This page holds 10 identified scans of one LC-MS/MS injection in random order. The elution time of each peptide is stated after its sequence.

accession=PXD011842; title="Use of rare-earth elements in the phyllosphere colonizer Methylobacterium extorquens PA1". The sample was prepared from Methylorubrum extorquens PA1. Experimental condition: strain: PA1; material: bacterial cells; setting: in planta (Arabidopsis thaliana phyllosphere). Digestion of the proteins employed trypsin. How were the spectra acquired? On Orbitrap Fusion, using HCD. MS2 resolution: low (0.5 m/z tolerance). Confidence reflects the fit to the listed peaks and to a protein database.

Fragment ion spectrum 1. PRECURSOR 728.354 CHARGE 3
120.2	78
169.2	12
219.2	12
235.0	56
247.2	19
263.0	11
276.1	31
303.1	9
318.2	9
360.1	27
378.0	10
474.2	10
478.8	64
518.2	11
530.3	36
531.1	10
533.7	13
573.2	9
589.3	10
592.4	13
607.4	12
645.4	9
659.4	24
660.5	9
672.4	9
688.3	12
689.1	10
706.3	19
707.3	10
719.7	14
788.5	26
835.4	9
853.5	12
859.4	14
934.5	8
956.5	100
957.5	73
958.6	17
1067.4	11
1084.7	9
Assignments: {"303.1": "y3 +GAR", "530.3": "y6 +GLG", "659.4": "y7 +E", "788.5": "y8 +E", "859.4": "y9 +A", "956.5": "y10 +P", "478.8": "y10++", "1084.7": "y11 +Q", "263.0": "b2 +DF", "378.0": "b3 +D", "706.3": "b7", "853.5": "b8 +F", "518.2": "b5-H2O", "589.3": "b6-H2O", "688.3": "b7-H2O", "835.4": "b8-H2O", "934.5": "b9-H2O", "235.0": "a2", "360.1": "y4 or b3-H2O", "607.4": "b6 or y12-H2O++", "120.2": "Imm-F", "531.1": "y6 isotope", "660.5": "y7 isotope", "707.3": "b7 isotope", "957.5": "y10 isotope"}
Leading candidate: DFDGTAVFVFQPAEEGLGGAR - 0.99
tR = 98.7 min

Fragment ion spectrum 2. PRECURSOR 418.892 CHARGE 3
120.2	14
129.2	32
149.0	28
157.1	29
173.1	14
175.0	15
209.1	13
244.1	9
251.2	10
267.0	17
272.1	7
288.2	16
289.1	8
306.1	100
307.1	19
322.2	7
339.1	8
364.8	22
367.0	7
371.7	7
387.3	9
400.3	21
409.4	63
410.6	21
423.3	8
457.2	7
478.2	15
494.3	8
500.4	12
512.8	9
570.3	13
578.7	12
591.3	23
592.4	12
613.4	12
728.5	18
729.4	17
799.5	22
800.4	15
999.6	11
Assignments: {"175.0": "y1 +R", "306.1": "y2 +M", "478.2": "y4 +GD", "591.3": "y5 +L", "728.5": "y6 +H", "364.8": "y6++", "799.5": "y7 +A", "400.3": "y7++", "457.2": "y8++ +I", "999.6": "y9 +S", "500.4": "y9++", "367.0": "y10+++ +V", "578.7": "y11++ +G", "157.1": "b2 +VG", "288.2": "y2-H2O", "129.2": "a2", "592.4": "y5 isotope"}
Leading candidate: VGVSIAHLGDMR - 0.99
tR = 48.7 min

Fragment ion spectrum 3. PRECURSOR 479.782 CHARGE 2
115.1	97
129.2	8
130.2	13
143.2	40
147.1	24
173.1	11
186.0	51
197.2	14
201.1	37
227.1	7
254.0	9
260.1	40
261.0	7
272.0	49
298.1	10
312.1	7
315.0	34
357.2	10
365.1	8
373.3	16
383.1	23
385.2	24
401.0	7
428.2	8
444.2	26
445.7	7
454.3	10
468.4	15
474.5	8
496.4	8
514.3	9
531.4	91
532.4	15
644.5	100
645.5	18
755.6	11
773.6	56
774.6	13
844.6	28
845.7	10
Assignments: {"147.1": "y1 +K", "260.1": "y2 +L", "373.3": "y3 +L", "444.2": "y4 +A", "531.4": "y5 +S", "644.5": "y6 +I", "201.1": "b2 +EA", "315.0": "b4 +GG", "428.2": "b5 +I", "129.2": "y1-H2O", "514.3": "y5-NH3", "173.1": "a2", "532.4": "y5 isotope", "645.5": "y6 isotope"}
Leading candidate: EAGGISALLK - 0.99
tR = 86.0 min

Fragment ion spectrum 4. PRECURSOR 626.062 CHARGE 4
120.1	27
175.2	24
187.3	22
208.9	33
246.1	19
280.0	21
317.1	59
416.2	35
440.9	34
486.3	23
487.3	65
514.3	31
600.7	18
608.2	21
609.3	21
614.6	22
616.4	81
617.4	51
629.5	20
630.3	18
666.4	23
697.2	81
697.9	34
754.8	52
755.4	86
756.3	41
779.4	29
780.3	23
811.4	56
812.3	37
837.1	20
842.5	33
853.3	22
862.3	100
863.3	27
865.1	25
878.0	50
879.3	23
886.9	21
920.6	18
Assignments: {"175.2": "y1 +R", "246.1": "y2 +A", "317.1": "y3 +A", "416.2": "y4 +V", "487.3": "y5 +A", "616.4": "y6 +E", "697.2": "y12++", "754.8": "y13++ +D", "811.4": "y14++ +I", "862.3": "y15++ +T", "280.0": "b3 +AHA", "609.3": "b6 +EAE", "779.4": "b8 +GL", "440.9": "b9++ +T", "886.9": "b16++", "629.5": "b17+++ +I", "878.0": "b16-H2O++", "208.9": "b2 or y4++", "666.4": "b7 or b18-H2O+++"}
Leading candidate: AHAEAEGLTIDYRDETIEAVAAR - 0.99
tR = 58.9 min

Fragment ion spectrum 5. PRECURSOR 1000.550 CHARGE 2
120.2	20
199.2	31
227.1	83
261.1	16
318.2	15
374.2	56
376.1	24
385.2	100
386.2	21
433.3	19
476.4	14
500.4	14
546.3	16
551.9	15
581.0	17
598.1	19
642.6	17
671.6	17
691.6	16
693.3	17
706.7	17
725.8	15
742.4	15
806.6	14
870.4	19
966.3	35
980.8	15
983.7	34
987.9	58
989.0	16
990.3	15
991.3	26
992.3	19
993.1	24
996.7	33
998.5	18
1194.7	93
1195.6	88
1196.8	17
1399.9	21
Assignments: {"385.2": "y3 +PLR", "500.4": "y4 +D", "742.4": "y6 +EL", "870.4": "y7 +Q", "983.7": "y8 +L", "1194.7": "y10 +PN", "598.1": "y10++", "671.6": "y11++ +F", "227.1": "b2 +IL", "374.2": "b3 +F", "199.2": "a2", "991.3": "p-H2O++", "120.2": "Imm-F", "386.2": "y3 isotope", "1195.6": "y10 isotope"}
Leading candidate: ILFLDGFPNLQELDPLR - 0.99
tR = 109.1 min

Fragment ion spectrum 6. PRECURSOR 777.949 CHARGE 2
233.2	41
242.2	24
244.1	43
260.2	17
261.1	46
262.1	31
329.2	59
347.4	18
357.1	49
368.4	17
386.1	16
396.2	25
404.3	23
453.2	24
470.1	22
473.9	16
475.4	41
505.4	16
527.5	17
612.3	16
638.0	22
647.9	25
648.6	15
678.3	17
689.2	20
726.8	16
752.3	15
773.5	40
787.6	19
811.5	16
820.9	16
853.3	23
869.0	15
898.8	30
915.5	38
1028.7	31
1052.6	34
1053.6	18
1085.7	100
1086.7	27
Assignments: {"260.2": "y2 +LK", "347.4": "y3 +S", "404.3": "y4 +G", "475.4": "y5 +A", "787.6": "y8 +QAI", "915.5": "y9 +Q", "1028.7": "y10 +I", "1085.7": "y11 +G", "244.1": "b3 +GAD", "357.1": "b4 +I", "470.1": "b5 +L", "527.5": "b6 +G", "242.2": "y2-H2O", "612.3": "a7", "329.2": "a4 or y3-H2O", "1086.7": "y11 isotope"}
Leading candidate: GADILGIQQAIAGSLK - 0.99
tR = 88.6 min

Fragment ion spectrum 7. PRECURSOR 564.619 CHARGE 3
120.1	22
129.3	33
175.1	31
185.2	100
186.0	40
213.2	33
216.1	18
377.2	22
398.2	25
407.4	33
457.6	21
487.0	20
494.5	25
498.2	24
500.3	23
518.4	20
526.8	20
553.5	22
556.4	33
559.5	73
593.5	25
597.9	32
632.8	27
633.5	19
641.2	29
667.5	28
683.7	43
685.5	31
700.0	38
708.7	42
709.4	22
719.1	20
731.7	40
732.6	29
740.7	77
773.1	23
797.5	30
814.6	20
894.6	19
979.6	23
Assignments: {"407.4": "y3 +PYK", "494.5": "y4 +S", "518.4": "y9++", "632.8": "y12++ +ASA", "683.7": "y13++ +T", "740.7": "y14++ +N", "213.2": "b2 +VI", "398.2": "b8++", "129.3": "y1-H2O", "185.2": "a2"}
Leading candidate: VINTASAHSM[+15.9949]VASPYK - 0.99
tR = 27.0 min

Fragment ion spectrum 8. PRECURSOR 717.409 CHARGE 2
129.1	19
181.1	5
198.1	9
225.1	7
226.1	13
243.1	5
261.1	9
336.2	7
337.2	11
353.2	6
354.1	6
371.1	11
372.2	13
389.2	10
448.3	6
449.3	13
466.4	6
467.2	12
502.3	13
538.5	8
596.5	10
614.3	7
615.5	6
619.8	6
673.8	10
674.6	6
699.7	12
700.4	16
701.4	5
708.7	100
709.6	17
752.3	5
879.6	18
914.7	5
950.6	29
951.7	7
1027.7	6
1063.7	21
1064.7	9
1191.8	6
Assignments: {"261.1": "y2 +NK", "389.2": "y3 +Q", "502.3": "y4 +I", "879.6": "y7 +YTL", "950.6": "y8 +A", "1063.7": "y9 +L", "1191.8": "y10 +K", "596.5": "y10++", "371.1": "b3 +QNK", "129.1": "y1-H2O", "372.2": "y3-NH3", "225.1": "b2-H2O", "226.1": "b2-NH3", "353.2": "b3-H2O", "467.2": "b4-NH3", "538.5": "b5-NH3", "700.4": "b6-H2O", "1027.7": "b9-H2O", "708.7": "p-H2O++", "951.7": "y8 isotope", "1064.7": "y9 isotope"}
Leading candidate: QNKLAYTLIQNK - 0.99
tR = 37.4 min

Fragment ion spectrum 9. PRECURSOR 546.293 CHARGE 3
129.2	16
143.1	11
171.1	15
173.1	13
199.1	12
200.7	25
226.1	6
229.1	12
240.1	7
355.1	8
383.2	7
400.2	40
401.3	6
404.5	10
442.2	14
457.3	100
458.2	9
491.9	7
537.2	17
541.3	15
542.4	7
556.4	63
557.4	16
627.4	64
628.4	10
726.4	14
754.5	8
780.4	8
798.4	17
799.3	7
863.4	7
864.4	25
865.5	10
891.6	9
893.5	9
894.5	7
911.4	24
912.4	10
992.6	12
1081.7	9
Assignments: {"400.2": "y4", "200.7": "y4++", "457.3": "y5 +G", "556.4": "y6 +V", "627.4": "y7 +A", "726.4": "y8 +V", "754.5": "y15++", "355.1": "b3 +EKP", "798.4": "b7", "911.4": "b8 +I", "541.3": "b10++ +VA", "383.2": "y4-NH3", "240.1": "b2-H2O", "780.4": "b7-H2O", "893.5": "b8-H2O", "992.6": "b9-H2O", "229.1": "y2-NH3 or y5++", "401.3": "y4 isotope", "458.2": "y5 isotope", "557.4": "y6 isotope", "628.4": "y7 isotope", "799.3": "b7 isotope", "912.4": "b8 isotope"}
Leading candidate: EKPQEGEIVAVGPGAR - 0.99
tR = 34.1 min

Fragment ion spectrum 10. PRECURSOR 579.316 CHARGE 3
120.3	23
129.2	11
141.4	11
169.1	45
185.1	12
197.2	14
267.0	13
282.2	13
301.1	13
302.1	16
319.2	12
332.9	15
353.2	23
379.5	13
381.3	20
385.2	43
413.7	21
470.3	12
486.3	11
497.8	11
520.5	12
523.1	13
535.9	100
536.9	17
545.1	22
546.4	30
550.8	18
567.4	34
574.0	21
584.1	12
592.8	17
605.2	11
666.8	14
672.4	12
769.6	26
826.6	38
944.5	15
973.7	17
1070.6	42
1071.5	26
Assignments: {"672.4": "y6", "769.6": "y7 +P", "385.2": "y7++", "826.6": "y8 +G", "413.7": "y8++", "973.7": "y9 +F", "1070.6": "y10 +P", "535.9": "y10++", "592.8": "y11++ +L", "197.2": "b2 +VP", "381.3": "b4 +AL", "666.8": "b7 +ATL", "169.1": "a2", "120.3": "Imm-F", "1071.5": "y10 isotope"}
Leading candidate: VPALATLPFGPTAHMGR - 0.99
tR = 70.0 min